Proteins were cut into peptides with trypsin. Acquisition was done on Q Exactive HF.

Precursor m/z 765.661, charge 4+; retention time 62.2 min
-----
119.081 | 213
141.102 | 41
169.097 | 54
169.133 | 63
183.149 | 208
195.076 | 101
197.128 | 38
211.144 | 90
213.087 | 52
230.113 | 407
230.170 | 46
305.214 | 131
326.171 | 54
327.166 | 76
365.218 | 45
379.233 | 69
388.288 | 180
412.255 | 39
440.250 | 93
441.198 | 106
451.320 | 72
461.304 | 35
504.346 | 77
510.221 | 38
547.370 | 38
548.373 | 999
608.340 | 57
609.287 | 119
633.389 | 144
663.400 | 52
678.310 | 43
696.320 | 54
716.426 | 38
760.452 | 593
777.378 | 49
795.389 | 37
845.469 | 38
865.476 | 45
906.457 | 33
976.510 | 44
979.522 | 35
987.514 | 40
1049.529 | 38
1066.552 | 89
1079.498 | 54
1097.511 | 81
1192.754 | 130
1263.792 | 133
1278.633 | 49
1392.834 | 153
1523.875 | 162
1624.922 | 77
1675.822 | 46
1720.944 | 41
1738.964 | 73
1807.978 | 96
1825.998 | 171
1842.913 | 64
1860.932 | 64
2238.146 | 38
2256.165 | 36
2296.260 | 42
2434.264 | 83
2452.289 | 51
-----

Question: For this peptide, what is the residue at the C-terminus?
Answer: K = lysine.

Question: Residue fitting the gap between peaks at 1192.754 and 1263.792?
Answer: The gap amounts to 71.038; the matching residue is alanine (A) at residue mass 71.037.

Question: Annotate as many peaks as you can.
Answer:
y1 +K[TMTpro] 451.320
y2 +P 548.373
y3 +D 663.400
y4 +P 760.452
y5 +K[TMTpro] 1192.754
y6 +A 1263.792
y7 +E 1392.834
y8 +M 1523.875
y9 +T 1624.922
y10 +N 1738.964
y11 +S 1825.998
y15 2256.165
y17 +PV 2452.289
b2 +TQ 230.113
b3 +P 327.166
b4 +I 440.250
b6 +PA 608.340
y10-H2O 1720.944
y11-H2O 1807.978
y15-H2O 2238.146
y17-H2O 2434.264
b2-NH3 213.087
a4 412.255
internal PA-CO 141.102
internal PA 169.097
internal PV-CO 169.133
internal PI-CO 183.149
internal PV 197.128
internal PI 211.144
internal PVE 326.171
internal PAPV 365.218
internal PIPA 379.233
internal PVED 441.198
internal AK[TMTpro] 504.346
internal PAPVED 609.287
internal EAK[TMTpro] 633.389
internal AK[TMTpro]PD 716.426
cleaved tag 305.214

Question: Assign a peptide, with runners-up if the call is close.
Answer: TQPIPAPVEDSVSNTMEAK[TMTpro]PDPK[TMTpro] (99%)

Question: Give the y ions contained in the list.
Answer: y1, y2, y3, y4, y5, y6, y7, y8, y9, y10, y11, y15 and y17.